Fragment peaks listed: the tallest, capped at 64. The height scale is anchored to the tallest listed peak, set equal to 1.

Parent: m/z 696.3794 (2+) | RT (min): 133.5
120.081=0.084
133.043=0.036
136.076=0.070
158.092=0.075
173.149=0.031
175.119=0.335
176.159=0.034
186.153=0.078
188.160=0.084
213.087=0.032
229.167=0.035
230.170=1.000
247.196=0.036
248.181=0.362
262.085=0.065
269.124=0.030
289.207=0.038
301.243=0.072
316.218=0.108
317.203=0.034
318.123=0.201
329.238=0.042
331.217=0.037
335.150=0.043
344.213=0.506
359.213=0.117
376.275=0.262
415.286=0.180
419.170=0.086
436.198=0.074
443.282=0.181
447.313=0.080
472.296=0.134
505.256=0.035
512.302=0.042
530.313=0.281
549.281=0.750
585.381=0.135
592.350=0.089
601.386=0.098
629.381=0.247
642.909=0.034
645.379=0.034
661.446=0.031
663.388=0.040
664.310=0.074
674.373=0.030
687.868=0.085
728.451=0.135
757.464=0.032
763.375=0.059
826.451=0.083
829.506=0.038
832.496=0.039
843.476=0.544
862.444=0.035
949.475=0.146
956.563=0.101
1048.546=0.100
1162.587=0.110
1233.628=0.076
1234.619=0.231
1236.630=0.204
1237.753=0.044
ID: [TMT6plex]-NVSVVDLTC[Carbamidomethyl]R
Conf.: 0.99
Other candidates: none found
PTMs: a TMT 6/10/11-plex tag on the N-terminus and carbamidomethylation on C9; Precursor error: +0.1 ppm; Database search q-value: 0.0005; Source protein: Glyceraldehyde-3-phosphate dehydrogenase (GAPDH, P04406); Position in protein: 239-248; Precursor neutral mass: 1390.744 Da
Explained peaks: 175.119: y1, 335.150: y2, 436.198: y3, 549.281: y4, 664.310: y5, 763.375: y6, 862.444: y7, 949.475: y8, 1048.546: y9, 344.213: b1, 443.282: b2, 530.313: b3, 629.381: b4, 728.451: b5, 843.476: b6, 956.563: b7, 158.092: y1-NH3, 318.123: y2-NH3, 419.170: y3-NH3, 512.302: b3-H2O, 826.451: b6-NH3, 316.218: a1, 415.286: a2, 601.386: a4, 687.868: prec-NH3²⁺, 262.085: TC[Carbamidomethyl] internal, 133.043: imm(C(cam)), 230.170: tag ion

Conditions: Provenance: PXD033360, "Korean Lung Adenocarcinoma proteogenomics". Taxonomy: Homo sapiens. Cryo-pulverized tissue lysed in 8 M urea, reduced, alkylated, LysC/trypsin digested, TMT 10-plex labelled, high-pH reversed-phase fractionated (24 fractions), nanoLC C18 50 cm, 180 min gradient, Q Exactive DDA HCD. Recorded for this sample: material: lung tissue; clinical group: never-smoker lung adenocarcinoma without EGFR or ALK alteration; extract: tryptic peptides, high-pH reversed-phase fraction, global proteome; fraction: 20. enzyme=trypsin. Acquisition details: instrument Q Exactive, fragmentation HCD.